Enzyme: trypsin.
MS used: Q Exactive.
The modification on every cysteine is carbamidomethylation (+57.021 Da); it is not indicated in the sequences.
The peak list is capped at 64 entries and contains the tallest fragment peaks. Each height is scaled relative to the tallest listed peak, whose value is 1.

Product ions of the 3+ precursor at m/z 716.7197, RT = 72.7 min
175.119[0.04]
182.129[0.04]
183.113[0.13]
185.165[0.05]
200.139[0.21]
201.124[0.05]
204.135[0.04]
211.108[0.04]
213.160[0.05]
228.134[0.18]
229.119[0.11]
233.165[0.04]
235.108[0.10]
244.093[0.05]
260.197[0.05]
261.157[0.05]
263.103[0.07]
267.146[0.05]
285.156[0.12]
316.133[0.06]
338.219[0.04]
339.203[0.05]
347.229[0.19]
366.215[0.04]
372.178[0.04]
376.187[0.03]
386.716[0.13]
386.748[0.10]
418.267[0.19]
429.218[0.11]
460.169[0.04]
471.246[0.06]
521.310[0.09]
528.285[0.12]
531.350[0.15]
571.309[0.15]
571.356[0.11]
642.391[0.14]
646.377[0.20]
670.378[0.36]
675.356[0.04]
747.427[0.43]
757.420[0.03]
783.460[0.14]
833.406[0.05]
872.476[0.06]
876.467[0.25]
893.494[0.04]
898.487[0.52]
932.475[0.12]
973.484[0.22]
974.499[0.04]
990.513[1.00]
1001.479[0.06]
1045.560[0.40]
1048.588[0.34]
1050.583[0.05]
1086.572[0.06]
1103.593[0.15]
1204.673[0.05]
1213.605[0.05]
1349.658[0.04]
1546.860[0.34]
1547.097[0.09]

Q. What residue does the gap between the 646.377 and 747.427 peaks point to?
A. They sit 101.050 apart, and that matches threonine (T) (residue mass 101.048).

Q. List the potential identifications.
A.
* AKEELVIDFINETDLASLK (99%)

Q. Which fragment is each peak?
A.
  182.129 b2-H2O
  183.113 b2-NH3
  185.165 internal LV-CO
  200.139 b2
  201.124 y4-NH3 2+
  213.160 internal LV
  228.134 internal IN
  229.119 internal ID
  235.108 internal DF-CO
  244.093 internal NE
  260.197 y2
  263.103 internal DF
  347.229 y3
  372.178 internal EEL
  376.187 internal IDF
  418.267 y4
  460.169 internal NETD
  471.246 internal EELV
  531.350 y5
  571.309 b5
  646.377 y6
  670.378 b6
  747.427 y7
  783.460 b7
  876.467 y8
  898.487 b8
  973.484 y9-NH3
  990.513 y9
  1045.560 b9
  1086.572 y10-NH3
  1103.593 y10

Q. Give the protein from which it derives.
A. Type I restriction enzyme endonuclease subunit (hsdR, A0A0B7GXH1, Treponema phagedenis), residues 902 to 920 (other genes whose proteins hold it: 1).

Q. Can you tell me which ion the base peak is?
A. It is y9 at m/z 990.513: the last 9 residues (NETDLASLK), charge 1+.